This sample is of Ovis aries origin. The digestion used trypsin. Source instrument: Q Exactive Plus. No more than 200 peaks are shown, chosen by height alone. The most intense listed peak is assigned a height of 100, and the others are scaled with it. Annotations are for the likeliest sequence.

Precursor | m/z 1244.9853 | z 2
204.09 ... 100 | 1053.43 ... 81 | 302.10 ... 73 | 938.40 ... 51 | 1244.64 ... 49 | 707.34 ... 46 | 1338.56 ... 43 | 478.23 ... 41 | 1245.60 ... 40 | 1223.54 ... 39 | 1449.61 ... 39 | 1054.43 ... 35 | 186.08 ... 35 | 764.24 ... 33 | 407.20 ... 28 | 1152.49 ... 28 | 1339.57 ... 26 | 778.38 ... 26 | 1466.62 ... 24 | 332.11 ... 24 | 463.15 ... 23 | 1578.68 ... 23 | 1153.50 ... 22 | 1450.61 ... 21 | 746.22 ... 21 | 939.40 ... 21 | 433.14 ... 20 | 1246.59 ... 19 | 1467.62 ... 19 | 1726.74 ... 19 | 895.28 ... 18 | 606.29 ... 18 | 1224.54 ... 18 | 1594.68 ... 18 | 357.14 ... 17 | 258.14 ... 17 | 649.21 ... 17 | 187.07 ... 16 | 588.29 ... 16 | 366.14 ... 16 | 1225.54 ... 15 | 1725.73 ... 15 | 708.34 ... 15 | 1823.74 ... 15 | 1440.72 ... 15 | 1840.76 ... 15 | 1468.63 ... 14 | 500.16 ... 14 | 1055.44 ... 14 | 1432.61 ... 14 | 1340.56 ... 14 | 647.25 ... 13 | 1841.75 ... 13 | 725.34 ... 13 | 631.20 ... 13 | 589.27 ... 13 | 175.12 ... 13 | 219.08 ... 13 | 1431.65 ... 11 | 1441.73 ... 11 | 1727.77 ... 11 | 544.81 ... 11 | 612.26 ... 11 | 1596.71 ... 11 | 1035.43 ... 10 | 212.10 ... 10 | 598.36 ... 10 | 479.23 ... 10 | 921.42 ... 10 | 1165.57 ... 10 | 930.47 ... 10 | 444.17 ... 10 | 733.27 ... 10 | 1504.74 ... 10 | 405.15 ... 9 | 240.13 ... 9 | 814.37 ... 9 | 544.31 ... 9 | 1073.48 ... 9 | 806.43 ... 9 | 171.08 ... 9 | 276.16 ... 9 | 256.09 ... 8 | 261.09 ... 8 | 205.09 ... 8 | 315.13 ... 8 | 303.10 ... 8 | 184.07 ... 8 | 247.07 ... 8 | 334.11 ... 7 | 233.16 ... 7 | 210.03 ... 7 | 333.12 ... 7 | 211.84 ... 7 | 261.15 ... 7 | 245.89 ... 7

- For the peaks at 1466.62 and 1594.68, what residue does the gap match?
  Between the peaks lies a gap of 128.06, matching glutamine (Q), for which the residue mass is 128.06.

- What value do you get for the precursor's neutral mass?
  In daltons, 2487.956, from (m/z − 1.00728) × 2.

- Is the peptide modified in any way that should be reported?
  Reportable modification: yes; deamidation on N1 and carbamidomethylation on C15.

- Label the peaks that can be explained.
  187.07	b2
219.08	int. MS
258.14	y2-18
261.09	int. ME
276.16	y2
302.10	b3
303.10	b3+i
332.11	int. SED
334.11	int. DMS
405.15	a4
407.20	y3
433.14	b4
463.15	int. DMSE
478.23	y4
479.23	y4+i
588.29	y5-18
589.27	y5-17
606.29	y5
612.26	y11^2
631.20	b6-18
649.21	b6
707.34	y6
708.34	y6+i
746.22	b7-18
764.24	b7
778.38	y7
895.28	b8
938.40	y8
939.40	y8+i
1035.43	y9-18
1053.43	y9
1054.43	y9+i
1055.44	y9+2i
1152.49	y10
1153.50	y10+i
1223.54	y11
1224.54	y11+i
1225.54	y11+2i
1338.56	y12
1449.61	y13-17
1450.61	y13-17+i
1466.62	y13
1467.62	y13+i
1468.63	y13+2i
1594.68	y14
1725.73	y15
1726.74	y15+i
1823.74	y16-17
1840.76	y16

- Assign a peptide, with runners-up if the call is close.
  N(deam)ADMSEDMQQDAVDC(cam)ATQAMEK
Confidence: very strong